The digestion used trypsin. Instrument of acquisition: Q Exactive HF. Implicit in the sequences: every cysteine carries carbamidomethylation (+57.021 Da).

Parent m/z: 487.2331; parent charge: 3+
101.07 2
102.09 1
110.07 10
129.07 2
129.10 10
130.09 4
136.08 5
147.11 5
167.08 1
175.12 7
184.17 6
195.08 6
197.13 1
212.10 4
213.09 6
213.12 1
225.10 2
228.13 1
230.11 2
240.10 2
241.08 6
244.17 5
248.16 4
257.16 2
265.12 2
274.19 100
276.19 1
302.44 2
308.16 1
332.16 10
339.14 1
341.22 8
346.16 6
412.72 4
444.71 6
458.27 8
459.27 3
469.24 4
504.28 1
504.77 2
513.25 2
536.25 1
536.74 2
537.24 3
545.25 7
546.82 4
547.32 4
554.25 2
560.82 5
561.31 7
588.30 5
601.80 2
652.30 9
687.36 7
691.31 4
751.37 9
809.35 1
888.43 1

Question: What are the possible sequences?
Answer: {"QEINSHVEM(ox)QTK": 0.99}

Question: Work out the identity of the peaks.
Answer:
- 147.11: y1 +K
- 248.16: y2 +T
- 652.30: y5 +EM(ox)Q
- 751.37: y6 +V
- 888.43: y7 +H
- 444.71: y7^2
- 545.25: y9^2 +NS
- 601.80: y10^2 +I
- 129.10: y1-H2O
- 130.09: y1-NH3
- 588.30: y5-CH4SO
- 687.36: y6-CH4SO
- 412.72: y7-CH4SO^2
- 513.25: y9-CH4SO^2
- 536.25: y9-H2O^2
- 536.74: y9-NH3^2
- 240.10: b2-H2O
- 241.08: b2-NH3
- 554.25: b5-H2O
- 691.31: b6-H2O
- 346.16: b6-H2O^2
- 101.07: a1
- 230.11: a2
- 339.14: int NSH
- 110.07: H immonium

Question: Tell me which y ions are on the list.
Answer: y1, y2, y5, y6, y7, y9 and y10.

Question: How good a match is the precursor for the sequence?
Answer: The theoretical value, m/z 487.2330, yields a relative error of +0.1 ppm.

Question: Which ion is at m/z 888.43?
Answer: m/z 888.43 = y7; the last 7 residues (HVEMQTK), charge 1+.

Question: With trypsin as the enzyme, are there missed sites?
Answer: Count: 0.